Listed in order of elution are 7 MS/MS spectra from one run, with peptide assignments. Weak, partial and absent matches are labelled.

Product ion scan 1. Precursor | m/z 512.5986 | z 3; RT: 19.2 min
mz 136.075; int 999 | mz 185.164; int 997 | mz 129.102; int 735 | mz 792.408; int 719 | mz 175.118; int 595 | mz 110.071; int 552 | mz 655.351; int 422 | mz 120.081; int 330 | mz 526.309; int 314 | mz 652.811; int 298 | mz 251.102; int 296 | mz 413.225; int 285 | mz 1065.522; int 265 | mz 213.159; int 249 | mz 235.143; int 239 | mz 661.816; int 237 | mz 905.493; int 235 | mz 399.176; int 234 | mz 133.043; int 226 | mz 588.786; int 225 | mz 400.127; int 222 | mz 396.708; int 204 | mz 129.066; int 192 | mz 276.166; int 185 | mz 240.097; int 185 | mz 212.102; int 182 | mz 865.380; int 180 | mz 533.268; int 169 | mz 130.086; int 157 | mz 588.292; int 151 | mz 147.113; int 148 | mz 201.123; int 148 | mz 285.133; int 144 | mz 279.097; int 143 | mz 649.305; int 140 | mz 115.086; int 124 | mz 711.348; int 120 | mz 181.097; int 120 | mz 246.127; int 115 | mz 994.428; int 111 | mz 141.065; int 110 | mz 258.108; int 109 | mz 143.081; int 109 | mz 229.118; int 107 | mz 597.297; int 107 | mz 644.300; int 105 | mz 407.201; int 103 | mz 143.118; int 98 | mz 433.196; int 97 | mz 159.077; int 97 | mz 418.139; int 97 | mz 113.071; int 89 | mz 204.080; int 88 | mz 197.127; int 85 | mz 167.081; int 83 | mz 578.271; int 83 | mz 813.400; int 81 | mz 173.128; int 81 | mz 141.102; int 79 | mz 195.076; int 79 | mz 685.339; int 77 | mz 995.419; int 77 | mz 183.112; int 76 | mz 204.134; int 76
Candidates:
1) IVEQC[Carbamidomethyl]IHELHTR via the M+1 peak | very strong
Mods: carbamidomethylation on C5 | Elemental formula: C65H107N21O20S | Monoisotopic mass: 1533.7722 Da | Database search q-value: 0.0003 | Organism: Phaeodactylum tricornutum
Peak annotations:
175.118  y1
276.166  y2
413.225  y3
526.309  y4
655.351  y5
792.408  y6
396.708  y6++
905.493  y7
1065.522  y8
533.268  y8++
597.297  y9++
661.816  y10++
711.348  y11++
213.159  b2
588.292  y9-H2O++
588.786  y9-NH3++
652.811  y10-H2O++
185.164  a2
201.123  int VE-CO
229.118  int VE
240.097  int EQ-H2O
258.108  int EQ
400.127  int EQC[Carbamidomethyl]-H2O
418.139  int EQC[Carbamidomethyl]
110.071  Imm-H
133.043  Imm-C(cam)

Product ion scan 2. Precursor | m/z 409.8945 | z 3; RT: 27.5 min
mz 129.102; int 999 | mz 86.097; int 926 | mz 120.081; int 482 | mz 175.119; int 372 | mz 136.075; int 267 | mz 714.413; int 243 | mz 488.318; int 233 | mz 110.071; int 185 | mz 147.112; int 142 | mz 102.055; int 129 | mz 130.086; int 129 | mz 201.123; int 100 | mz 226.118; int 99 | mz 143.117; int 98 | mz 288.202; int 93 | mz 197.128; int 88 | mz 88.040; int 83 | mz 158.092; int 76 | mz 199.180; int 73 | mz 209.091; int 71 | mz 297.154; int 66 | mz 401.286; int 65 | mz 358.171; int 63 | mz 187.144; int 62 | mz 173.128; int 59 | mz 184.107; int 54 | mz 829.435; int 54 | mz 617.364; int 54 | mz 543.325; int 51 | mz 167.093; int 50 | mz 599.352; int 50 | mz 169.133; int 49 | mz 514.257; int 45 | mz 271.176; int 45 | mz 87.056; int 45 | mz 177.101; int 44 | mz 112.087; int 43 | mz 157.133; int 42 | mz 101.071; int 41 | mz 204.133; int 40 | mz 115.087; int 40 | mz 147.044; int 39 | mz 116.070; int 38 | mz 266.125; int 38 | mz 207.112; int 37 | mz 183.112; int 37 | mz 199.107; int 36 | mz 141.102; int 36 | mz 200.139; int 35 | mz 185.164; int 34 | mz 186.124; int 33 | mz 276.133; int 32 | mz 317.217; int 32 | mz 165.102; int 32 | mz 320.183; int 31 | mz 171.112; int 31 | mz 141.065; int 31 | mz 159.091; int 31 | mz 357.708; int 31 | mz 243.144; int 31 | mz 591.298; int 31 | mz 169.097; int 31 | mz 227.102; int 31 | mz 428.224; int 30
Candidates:
1) [Carbamidomethyl]-VNKDPESLLR | moderate
Peak annotations:
175.119  y1
288.202  y2
401.286  y3
488.318  y4
617.364  y5
714.413  y6
357.708  y6++
829.435  y7
514.257  b4
158.092  y1-NH3
271.176  y2-NH3
599.352  y5-H2O
297.154  b5-H2O++
129.102  a1
243.144  a2
173.128  int SL-CO
183.112  int SL-H2O
199.107  int PE-CO
201.123  int SL
209.091  int PE-H2O
227.102  int PE
358.171  int NKD
86.097  Imm-L/I
87.056  Imm-N
88.040  Imm-D
102.055  Imm-E
112.087  Imm-R-NH3

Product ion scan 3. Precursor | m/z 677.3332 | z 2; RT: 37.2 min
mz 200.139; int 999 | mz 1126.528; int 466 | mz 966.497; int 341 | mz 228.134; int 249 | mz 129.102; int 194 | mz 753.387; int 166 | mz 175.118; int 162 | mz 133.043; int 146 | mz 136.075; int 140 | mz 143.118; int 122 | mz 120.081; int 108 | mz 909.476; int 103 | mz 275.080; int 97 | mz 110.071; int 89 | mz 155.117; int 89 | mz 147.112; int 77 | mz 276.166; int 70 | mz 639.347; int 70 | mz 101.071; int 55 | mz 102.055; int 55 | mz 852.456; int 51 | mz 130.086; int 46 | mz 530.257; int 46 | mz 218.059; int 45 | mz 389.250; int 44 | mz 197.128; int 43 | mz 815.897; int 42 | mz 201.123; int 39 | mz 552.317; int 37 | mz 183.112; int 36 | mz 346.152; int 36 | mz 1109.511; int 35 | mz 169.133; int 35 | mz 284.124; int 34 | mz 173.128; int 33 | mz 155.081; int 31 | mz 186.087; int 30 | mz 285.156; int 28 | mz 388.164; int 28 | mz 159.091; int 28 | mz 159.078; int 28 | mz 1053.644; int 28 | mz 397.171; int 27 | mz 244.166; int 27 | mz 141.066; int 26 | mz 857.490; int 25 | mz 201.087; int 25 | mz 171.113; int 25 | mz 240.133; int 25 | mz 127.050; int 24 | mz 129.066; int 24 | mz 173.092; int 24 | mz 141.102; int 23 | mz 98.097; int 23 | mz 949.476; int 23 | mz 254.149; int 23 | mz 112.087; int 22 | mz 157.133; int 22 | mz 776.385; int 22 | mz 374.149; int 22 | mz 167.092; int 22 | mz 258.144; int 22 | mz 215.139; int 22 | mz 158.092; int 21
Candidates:
1) [Carbamidomethyl]-GLC[Carbamidomethyl]GGVNSYITR | moderate
Peak annotations:
175.118  y1
276.166  y2
389.250  y3
552.317  y4
639.347  y5
753.387  y6
852.456  y7
909.476  y8
966.497  y9
1126.528  y10
228.134  b2
388.164  b3
158.092  y1-NH3
949.476  y9-NH3
1109.511  y10-NH3
200.139  a2
197.128  int IT-H2O
215.139  int IT
218.059  int C[Carbamidomethyl]G
275.080  int C[Carbamidomethyl]GG
374.149  int C[Carbamidomethyl]GGV
112.087  Imm-R-NH3
133.043  Imm-C(cam)
136.075  Imm-Y

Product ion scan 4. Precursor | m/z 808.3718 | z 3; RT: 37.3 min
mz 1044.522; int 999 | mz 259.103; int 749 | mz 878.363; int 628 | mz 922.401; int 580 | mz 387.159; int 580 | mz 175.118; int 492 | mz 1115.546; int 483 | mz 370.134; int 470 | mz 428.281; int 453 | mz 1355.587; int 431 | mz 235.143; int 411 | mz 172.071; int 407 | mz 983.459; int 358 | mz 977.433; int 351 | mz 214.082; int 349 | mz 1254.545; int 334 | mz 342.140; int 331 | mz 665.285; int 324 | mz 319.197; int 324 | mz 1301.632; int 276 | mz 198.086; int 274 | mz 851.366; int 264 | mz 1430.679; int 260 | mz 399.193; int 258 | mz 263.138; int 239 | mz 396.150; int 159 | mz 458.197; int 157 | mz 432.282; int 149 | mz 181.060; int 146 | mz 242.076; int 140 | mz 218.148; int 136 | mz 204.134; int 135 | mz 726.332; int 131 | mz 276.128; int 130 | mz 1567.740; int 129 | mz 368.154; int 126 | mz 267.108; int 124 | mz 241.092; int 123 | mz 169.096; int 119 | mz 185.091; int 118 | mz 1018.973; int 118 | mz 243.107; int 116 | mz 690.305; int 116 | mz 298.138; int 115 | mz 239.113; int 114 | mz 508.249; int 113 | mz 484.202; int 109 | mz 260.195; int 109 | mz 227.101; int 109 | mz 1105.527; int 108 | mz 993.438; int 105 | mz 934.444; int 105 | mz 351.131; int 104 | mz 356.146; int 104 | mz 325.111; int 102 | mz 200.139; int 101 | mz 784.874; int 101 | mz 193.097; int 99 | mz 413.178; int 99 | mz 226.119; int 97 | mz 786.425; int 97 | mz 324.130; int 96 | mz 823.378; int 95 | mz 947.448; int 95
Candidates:
1) [Carbamidomethyl]-SNQAPAETHEWAPEEQELTAK | moderate
Peak annotations:
218.148  y2
319.197  y3
432.282  y4
1044.522  y9
1115.546  y10
1301.632  y11
1430.679  y12
1567.740  y13
983.459  y17++
1018.973  y18++
259.103  b2
387.159  b3
458.197  b4
993.438  b9
690.305  b12++
200.139  y2-H2O
241.092  b2-H2O
242.076  b2-NH3
370.134  b3-NH3
298.138  int PAE
356.146  int PEE
368.154  int ETH
484.202  int PEEQ
665.285  int PAETHE
726.332  int PEEQEL

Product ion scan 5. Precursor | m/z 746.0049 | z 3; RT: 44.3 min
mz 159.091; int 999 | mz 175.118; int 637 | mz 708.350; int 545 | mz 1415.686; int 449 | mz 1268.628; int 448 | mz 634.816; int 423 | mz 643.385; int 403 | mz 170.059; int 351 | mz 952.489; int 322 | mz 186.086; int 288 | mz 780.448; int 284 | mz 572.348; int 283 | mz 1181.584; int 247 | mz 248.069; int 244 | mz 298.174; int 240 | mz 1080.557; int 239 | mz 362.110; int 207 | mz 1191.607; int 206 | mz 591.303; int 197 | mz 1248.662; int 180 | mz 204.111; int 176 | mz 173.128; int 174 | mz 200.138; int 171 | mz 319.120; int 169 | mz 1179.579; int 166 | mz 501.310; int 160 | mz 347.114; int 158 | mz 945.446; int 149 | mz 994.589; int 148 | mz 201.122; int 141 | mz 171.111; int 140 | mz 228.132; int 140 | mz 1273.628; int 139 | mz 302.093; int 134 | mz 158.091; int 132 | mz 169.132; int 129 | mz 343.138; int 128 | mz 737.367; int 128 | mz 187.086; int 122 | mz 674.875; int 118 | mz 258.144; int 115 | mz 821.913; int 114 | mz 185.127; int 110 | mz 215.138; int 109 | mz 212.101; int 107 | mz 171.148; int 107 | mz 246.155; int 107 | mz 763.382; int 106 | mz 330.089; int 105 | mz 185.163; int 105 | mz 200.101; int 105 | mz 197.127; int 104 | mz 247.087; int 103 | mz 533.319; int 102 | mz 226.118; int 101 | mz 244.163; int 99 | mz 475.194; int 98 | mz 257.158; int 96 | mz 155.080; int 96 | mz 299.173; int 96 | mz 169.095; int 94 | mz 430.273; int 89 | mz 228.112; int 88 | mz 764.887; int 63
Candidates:
1) WC[Carbamidomethyl]SC[Carbamidomethyl]NIFSTQD[Carbamidomethyl]HAAAAIAR | moderate
2) WC[Carbamidomethyl]SC[Carbamidomethyl]NIFSTQDH[Carbamidomethyl]AAAAIAR | very weak
The site of the modification is ambiguous.
Organism: Phaeodactylum tricornutum
Peak annotations (best match):
175.118  y1
246.155  y2
430.273  y4
501.310  y5
572.348  y6
643.385  y7
780.448  y8
952.489  y9
1080.557  y10
1181.584  y11
591.303  y11++
1268.628  y12
634.816  y12++
1415.686  y13
708.350  y13++
764.887  y14++
821.913  y15++
945.446  y17++
347.114  b2
158.091  y1-NH3
319.120  a2
185.127  int AI
200.138  int NI-CO
228.132  int NI
248.069  int C[Carbamidomethyl]S
362.110  int SC[Carbamidomethyl]N
475.194  int SC[Carbamidomethyl]NI
159.091  Imm-W

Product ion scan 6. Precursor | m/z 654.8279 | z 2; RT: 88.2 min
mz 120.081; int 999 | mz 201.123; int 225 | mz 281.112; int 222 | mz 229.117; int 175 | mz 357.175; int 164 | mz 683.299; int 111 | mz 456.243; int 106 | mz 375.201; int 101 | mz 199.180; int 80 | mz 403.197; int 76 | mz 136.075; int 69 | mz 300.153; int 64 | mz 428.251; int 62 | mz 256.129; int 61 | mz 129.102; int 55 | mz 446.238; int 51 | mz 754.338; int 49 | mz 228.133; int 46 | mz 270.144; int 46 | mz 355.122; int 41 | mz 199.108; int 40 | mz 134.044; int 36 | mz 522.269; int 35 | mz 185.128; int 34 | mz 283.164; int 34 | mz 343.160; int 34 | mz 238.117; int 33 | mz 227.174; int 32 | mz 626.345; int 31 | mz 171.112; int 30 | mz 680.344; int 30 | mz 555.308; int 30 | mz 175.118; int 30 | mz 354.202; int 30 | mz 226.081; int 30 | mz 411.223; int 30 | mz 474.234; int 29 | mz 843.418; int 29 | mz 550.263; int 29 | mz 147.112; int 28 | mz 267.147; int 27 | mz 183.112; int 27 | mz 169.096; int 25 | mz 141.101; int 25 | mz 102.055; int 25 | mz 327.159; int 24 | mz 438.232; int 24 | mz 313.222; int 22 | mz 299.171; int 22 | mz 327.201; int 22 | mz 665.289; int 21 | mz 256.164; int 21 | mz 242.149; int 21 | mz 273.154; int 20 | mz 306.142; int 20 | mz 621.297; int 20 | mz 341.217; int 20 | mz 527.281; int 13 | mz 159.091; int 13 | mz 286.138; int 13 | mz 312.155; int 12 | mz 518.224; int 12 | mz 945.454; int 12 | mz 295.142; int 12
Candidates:
1) DLAGVVAPTGFFD | very strong
Mods: none | Elemental formula: C61H89N13O19 | Monoisotopic mass: 1307.6398 Da | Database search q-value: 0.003 | Organism: Phaeodactylum tricornutum
Peak annotations:
134.044  y1
281.112  y2
683.299  y6
754.338  y7
229.117  b2
300.153  b3
357.175  b4
456.243  b5
555.308  b6
626.345  b7
665.289  y6-H2O
438.232  b5-H2O
201.123  a2
428.251  a5
141.101  int AP-CO
169.096  int AP
171.112  int VA
185.128  int LA
199.108  int PT
228.133  int AGV
238.117  int PTG-H2O
242.149  int LAG
256.129  int PTG
256.164  int GVV
267.147  int FF-CO
270.144  int APT
295.142  int FF
306.142  int TGF
327.201  int AGVV
341.217  int LAGV
403.197  int PTGF
550.263  int PTGFF
120.081  Imm-F

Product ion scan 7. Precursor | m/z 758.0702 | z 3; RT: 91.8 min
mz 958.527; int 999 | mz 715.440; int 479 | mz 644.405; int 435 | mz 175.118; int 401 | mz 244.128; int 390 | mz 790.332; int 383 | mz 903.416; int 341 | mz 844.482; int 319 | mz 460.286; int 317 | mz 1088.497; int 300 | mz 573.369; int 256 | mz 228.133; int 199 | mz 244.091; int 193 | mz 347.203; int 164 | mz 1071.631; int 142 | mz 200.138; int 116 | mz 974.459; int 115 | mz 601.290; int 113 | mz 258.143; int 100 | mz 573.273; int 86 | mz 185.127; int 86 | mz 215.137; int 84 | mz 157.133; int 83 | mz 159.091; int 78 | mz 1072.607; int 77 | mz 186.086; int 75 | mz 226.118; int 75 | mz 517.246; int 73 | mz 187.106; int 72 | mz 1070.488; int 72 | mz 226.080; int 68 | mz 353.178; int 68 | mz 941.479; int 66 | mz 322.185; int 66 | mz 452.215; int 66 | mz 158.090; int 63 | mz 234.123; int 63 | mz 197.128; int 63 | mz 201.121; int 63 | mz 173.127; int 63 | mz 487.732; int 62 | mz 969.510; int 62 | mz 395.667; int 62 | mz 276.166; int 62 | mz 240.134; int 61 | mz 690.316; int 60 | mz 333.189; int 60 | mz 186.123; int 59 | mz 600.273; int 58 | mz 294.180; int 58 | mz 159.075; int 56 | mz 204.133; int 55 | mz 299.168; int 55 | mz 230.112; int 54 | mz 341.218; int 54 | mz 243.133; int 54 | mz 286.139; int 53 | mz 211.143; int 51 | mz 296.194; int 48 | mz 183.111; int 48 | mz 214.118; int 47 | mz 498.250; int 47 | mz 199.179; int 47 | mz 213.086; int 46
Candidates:
1) TPGFSGAD[Carbamidomethyl]LANLLNEAAILATR | weak
2) [Carbamidomethyl]-TPGFSGADLANLLNEAAILATR | weak
The site of the modification is ambiguous.
Organism: Phaeodactylum tricornutum
Peak annotations (best match):
175.118  y1
276.166  y2
347.203  y3
460.286  y4
573.369  y5
644.405  y6
715.440  y7
844.482  y8
958.527  y9
790.332  b8
903.416  b9
974.459  b10
1088.497  b11
158.090  y1-NH3
600.273  b7-H2O
1070.488  b11-H2O
228.133  a3
157.133  int LA-CO
185.127  int LA
186.086  int AN
244.091  int AD[Carbamidomethyl]
258.143  int D[Carbamidomethyl]L-CO
286.139  int D[Carbamidomethyl]L
299.168  int LAN
341.218  int NLL

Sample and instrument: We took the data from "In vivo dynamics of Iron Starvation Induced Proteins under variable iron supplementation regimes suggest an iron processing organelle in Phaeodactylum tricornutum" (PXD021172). organism=Phaeodactylum tricornutum. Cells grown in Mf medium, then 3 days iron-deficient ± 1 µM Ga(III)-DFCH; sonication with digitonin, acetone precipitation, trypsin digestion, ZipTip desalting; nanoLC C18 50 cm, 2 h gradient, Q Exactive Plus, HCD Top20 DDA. The sample: material: cells. Proteins were subjected to digestion with trypsin. Analysis was carried out on Q Exactive Plus.